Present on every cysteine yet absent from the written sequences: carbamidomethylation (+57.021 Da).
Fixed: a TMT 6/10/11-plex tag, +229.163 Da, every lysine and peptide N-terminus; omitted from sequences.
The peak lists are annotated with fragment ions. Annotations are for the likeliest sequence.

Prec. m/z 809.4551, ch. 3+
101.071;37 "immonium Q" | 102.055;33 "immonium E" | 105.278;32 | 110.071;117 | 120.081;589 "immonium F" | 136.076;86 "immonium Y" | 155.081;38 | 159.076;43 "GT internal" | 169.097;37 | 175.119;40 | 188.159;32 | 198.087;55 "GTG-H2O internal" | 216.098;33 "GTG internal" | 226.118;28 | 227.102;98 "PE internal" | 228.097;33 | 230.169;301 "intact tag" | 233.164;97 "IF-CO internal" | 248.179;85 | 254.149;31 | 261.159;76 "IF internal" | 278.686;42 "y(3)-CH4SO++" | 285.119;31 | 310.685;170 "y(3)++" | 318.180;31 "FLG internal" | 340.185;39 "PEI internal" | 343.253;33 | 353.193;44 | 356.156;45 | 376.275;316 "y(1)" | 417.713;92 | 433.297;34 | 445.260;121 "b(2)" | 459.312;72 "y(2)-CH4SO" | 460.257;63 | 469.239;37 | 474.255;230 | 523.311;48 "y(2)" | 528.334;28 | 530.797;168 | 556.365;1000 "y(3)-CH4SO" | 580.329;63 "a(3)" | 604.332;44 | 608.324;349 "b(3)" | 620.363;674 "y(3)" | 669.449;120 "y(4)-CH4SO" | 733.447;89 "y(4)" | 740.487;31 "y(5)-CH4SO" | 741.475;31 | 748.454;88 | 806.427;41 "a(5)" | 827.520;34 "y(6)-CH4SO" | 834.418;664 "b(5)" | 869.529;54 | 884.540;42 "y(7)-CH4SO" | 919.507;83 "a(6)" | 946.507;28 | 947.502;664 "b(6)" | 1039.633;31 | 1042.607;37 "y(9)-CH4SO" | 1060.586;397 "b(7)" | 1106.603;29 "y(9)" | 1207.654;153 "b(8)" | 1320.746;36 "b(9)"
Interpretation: SQYPEIIFLGTGSAIPM[Oxidation]K (99%)
Mods: oxidation on M17 | Calculated monoisotopic mass: 2425.3333 Da | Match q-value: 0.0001 | Protein: Zinc phosphodiesterase ELAC protein 2 (ELAC2, Q9BQ52) | Organism: Homo sapiens | Measured neutral mass: 2425.343 Da

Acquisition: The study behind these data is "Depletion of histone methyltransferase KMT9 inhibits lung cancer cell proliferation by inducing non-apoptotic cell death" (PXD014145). The biological source of the sample is Homo sapiens. Sample details: strain: A549; material: cells; time: 3 days after transfection; medium: DMEM with 10% fetal calf serum; mixed conditions: siControl and siKMT9alpha knock-down, 4 replicates each. Peptides were produced with trypsin as the protease. MS instrument: Q Exactive | fragmentation: HCD.